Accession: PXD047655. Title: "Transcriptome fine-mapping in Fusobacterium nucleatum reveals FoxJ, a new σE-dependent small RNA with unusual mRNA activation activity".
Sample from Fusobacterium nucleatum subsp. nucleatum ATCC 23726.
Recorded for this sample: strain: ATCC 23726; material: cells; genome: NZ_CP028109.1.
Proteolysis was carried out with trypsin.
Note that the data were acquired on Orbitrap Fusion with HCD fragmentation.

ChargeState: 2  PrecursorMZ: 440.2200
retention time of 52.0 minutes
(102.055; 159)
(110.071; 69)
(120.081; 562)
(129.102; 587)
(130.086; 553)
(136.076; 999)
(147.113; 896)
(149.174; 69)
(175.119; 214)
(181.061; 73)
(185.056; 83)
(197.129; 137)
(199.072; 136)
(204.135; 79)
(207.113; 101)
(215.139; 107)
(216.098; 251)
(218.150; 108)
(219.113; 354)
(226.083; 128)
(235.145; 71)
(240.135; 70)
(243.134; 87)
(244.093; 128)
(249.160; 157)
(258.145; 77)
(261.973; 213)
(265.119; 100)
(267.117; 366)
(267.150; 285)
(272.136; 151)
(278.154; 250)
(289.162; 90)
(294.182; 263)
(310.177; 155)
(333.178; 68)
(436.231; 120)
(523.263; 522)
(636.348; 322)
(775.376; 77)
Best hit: NELSFNR
Match probability: 99%
Modified residues: none
Elemental formula: C37H58N12O13
Theoretical neutral mass: 878.4246 Da
Explained intensity: 29%
Backbone bonds with an ion: 5 of 6
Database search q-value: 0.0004
Protein: ATPase (HMPREF0397_0454, D5RB69)
Protein positions: 8-14
Precursor neutral mass: 878.425 Da
Order not fixed by the main ion series: N1-E2
Assigned peaks: imm E at 102.06; imm F at 120.08; y1 at 175.12; a2 at 216.10; b2-H2O at 226.08; b2 at 244.09; y2-NH3 at 272.14; y2 at 289.16; y3 at 436.23; y4 at 523.26; y5 at 636.35